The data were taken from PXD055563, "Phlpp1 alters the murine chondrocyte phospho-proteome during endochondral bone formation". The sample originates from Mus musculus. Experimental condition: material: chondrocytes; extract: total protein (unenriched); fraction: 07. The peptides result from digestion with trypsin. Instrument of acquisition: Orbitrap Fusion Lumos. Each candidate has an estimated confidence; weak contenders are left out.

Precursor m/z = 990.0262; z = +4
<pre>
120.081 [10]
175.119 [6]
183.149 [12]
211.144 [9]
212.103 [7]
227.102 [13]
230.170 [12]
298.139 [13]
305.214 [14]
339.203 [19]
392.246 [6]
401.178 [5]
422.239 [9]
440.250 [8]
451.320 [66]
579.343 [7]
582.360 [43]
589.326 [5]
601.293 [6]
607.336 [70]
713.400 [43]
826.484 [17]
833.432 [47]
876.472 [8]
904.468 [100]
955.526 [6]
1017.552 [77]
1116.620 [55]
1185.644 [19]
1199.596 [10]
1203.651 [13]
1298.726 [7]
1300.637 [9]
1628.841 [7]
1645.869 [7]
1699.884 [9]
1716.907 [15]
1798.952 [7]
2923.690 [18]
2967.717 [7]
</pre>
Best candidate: (+304.21)-SSQPEALVSLTNNAVAFAPLQTLTDEEIMMK(+304.21)
Certainty: 0.99
Modifications: a TMTpro tag on the N-terminus and a TMTpro tag on K31 | Elemental formula: C161[13C]14H288N38[15N]4O56S2 | Precursor error: -0.4 ppm | Explained intensity: 92% | Bond coverage: 16 of 30 | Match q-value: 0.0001 | Protein match: Short/branched chain specific acyl-CoA dehydrogenase, mitochondrial (Acadsb, Q9DBL1) | Residues: 35-65 | Protein's organism: Mus musculus | Order taken from the database: S2-Q3, P4-E5, L10-N13, V15-L23, D25-E26
Annotated peaks:
<pre>
120.081 [10] (Imm-F)
175.119 [6] (?)
183.149 [12] (int. PL-CO)
211.144 [9] (int. PL)
212.103 [7] (?)
227.102 [13] (int. PE)
230.170 [12] (?)
298.139 [13] (int. PEA)
305.214 [14] (tag ion)
339.203 [19] (int. PLQ)
392.246 [6] (b1)
401.178 [5] (int. TNNA)
422.239 [9] (?)
440.250 [8] (int. PLQT)
451.320 [66] (y1)
579.343 [7] (a3)
582.360 [43] (y2)
589.326 [5] (b3-H2O)
601.293 [6] (?)
607.336 [70] (b3)
713.400 [43] (y3)
826.484 [17] (y4)
833.432 [47] (b5)
876.472 [8] (a6)
904.468 [100] (b6)
955.526 [6] (y5)
1017.552 [77] (b7)
1116.620 [55] (b8)
1185.644 [19] (b9-H2O)
1199.596 [10] (y7)
1203.651 [13] (b9)
1298.726 [7] (b10-H2O)
1300.637 [9] (y8)
1628.841 [7] (b13-NH3)
1645.869 [7] (b13)
1699.884 [9] (b14-NH3)
1716.907 [15] (b14)
1798.952 [7] (b15-NH3)
2923.690 [18] (?)
2967.717 [7] (?)
</pre>